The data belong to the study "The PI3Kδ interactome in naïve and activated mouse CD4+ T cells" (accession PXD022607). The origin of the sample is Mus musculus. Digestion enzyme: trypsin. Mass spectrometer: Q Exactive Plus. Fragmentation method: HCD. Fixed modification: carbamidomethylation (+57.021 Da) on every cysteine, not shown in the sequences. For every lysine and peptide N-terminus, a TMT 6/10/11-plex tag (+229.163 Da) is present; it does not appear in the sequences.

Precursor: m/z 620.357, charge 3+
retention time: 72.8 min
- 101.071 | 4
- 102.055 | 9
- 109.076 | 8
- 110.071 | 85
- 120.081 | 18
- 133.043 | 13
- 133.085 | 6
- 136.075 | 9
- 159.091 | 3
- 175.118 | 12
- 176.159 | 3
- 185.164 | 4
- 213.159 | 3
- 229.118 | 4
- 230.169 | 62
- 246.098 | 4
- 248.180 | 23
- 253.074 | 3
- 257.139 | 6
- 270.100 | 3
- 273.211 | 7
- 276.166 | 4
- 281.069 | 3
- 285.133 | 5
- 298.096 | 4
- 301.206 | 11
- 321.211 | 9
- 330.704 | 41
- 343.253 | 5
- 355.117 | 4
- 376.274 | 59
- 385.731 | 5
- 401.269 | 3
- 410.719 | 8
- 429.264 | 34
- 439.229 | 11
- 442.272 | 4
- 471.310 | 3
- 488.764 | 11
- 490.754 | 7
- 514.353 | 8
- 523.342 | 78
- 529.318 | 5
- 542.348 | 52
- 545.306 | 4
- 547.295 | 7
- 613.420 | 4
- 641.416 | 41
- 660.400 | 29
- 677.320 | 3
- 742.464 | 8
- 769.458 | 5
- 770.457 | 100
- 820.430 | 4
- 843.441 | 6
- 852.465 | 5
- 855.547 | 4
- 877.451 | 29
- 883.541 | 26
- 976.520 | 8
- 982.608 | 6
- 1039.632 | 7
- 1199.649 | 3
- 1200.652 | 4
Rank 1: AQLVEIVGCHFK - near certain
Modified residues: only the fixed ones | Theoretical neutral mass: 1858.0541 Da | Share of listed intensity explained: 84% | Bond coverage: 11 of 11 | Source protein: Histone deacetylase complex subunit SAP30 (Sap30, O88574) | Position in protein: 176-187 | Observed mass: 1858.049 Da | Residues the ladder does not order: none
Marked peaks:
Q immonium: 101.071
E immonium: 102.055
H immonium: 110.071
F immonium: 120.081
C(cam) immonium: 133.043
LV-CO internal: 185.164
LV internal: 213.159
VE internal: 229.118
whole tag: 230.169
HF-CO internal: 257.139
CH-CO internal: 270.100
a1: 273.211
HF internal: 285.133
CH internal: 298.096
b1: 301.206
y3++: 330.704
GCH internal: 355.117
y1: 376.274
a2: 401.269
y4++: 410.719
b2: 429.264
y5++: 439.229
y6++: 488.764
a3: 514.353
y2: 523.342
b3: 542.348
y7++: 545.306
a4: 613.420
b4: 641.416
y3: 660.400
a5: 742.464
b5: 770.457
y4: 820.430
a6: 855.547
y5: 877.451
b6: 883.541
y6: 976.520
b7: 982.608
b8: 1039.632